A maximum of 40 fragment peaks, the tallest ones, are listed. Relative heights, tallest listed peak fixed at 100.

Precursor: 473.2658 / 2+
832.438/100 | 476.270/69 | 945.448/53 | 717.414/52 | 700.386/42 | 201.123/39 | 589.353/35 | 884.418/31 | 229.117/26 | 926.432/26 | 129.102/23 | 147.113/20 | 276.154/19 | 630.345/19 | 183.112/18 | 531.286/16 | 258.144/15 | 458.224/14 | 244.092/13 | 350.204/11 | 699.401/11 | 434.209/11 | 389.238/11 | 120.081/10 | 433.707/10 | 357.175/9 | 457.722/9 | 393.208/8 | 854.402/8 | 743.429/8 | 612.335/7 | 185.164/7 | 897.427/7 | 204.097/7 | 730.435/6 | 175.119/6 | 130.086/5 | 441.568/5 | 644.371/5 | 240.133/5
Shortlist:
1. LDQISLEK - secure, 99%
Chemical formula: C41H72N10O15
Bonds covered: 7 of 7
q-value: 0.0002
Observed mass: 944.517 Da
Order taken from the database: none
Interpreted peaks: y7 832.438; y4 476.270; y6 717.414; y6-NH3 700.386; a2 201.123; y5 589.353; b2 229.117; y1-H2O 129.102; y1 147.113; y2 276.154; y2-H2O 258.144; internal DQ 244.092; y6-H2O++ 350.204; y6-H2O 699.401; y3 389.238; b3 357.175; y1-NH3 130.086

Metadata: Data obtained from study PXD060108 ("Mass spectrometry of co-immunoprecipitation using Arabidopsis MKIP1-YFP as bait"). The sample material stems from Arabidopsis thaliana. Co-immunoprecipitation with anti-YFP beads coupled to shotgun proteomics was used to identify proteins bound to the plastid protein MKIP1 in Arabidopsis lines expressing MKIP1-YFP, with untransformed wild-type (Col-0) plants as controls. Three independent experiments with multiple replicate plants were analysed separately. Conditions of this sample: strain: Col-0; extract: anti-YFP co-immunoprecipitate. Digested with trypsin. Recorded on Q Exactive. Processing: isotope clusters collapsed and converted to charge 1; other peaks left as measured.